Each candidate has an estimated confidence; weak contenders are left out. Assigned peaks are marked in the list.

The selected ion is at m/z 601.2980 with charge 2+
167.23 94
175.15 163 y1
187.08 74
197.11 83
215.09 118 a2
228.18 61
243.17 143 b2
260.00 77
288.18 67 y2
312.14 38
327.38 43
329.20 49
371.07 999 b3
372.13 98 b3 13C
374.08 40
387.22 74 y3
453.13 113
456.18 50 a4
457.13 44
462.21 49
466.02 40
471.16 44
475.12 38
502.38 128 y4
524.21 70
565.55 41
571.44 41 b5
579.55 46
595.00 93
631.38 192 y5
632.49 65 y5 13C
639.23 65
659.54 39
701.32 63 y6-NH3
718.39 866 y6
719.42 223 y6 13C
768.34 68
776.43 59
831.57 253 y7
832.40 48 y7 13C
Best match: [Gln->pyro-Glu]-QMQISEDVLR
Certainty: confident
PTMs: cyclisation to pyroglutamate on the N-terminus
Molecular formula: C50H84N14O18S
Calculated mass: 1200.5809 Da
Share of listed intensity explained: 72%
Bond coverage: 8 of 9
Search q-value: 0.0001
Taxon: Methylorubrum extorquens
Measured neutral mass: 1200.581 Da
Order not shown by the fragments: Q1-M2

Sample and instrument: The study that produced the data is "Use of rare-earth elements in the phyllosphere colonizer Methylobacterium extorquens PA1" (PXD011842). The origin of the sample is Methylorubrum extorquens PA1. Sample conditions: strain: PA1; material: bacterial cells; setting: in planta (Arabidopsis thaliana phyllosphere). The proteins underwent trypsin digestion. Spectra were acquired by HCD fragmentation; the instrument was Orbitrap Fusion. Low-resolution MS/MS; allow 0.5 m/z on fragment masses.